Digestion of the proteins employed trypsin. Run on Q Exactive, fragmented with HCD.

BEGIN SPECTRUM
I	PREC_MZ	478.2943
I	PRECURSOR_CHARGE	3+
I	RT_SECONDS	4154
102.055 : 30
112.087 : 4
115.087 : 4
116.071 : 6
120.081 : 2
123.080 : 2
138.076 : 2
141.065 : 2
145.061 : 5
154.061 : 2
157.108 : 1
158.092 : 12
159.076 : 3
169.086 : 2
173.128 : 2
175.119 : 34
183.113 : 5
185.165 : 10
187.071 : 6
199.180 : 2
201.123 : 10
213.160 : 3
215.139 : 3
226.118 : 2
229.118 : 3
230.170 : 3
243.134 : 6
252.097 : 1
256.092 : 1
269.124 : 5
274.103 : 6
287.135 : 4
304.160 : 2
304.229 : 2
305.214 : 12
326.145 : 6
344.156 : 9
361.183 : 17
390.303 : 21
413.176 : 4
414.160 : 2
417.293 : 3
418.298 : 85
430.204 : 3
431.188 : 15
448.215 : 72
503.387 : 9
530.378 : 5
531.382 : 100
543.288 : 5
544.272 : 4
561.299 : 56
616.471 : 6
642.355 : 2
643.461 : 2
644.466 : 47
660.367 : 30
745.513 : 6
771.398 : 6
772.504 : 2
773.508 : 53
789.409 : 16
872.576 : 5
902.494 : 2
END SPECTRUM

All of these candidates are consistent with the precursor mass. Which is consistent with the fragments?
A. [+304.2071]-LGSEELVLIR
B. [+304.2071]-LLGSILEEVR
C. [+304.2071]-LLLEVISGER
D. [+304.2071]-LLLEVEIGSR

Answer C: [+304.2071]-LLLEVISGER.

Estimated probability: 0.99
Fragment annotation: 102.06 [E immonium] | 112.09 [R-NH3 immonium] | 145.06 [SG internal] | 157.11 [y1-H2O] | 158.09 [y1-NH3] | 159.08 [GE-CO internal] | 173.13 [IS-CO internal] | 175.12 [y1] | 183.11 [IS-H2O internal] | 185.17 [VI-CO internal] | 187.07 [GE internal] | 201.12 [IS internal] | 213.16 [VI internal] | 215.14 [LE-CO internal] | 229.12 [EV internal] | 243.13 [LE internal] | 256.09 [SGE-H2O internal] | 274.10 [SGE internal] | 287.14 [y2-NH3] | 304.16 [y2] | 305.21 [whole tag] | 344.16 [y3-NH3] | 361.18 [y3] | 390.30 [a1] | 418.30 [b1] | 430.20 [y4-H2O] | 431.19 [y4-NH3] | 448.22 [y4] | 503.39 [a2] | 531.38 [b2] | 543.29 [y5-H2O] | 544.27 [y5-NH3] | 561.30 [y5] | 616.47 [a3] | 642.36 [y6-H2O] | 644.47 [b3] | 660.37 [y6] | 745.51 [a4] | 771.40 [y7-H2O] | 773.51 [b4] | 789.41 [y7] | 872.58 [b5] | 902.49 [y8]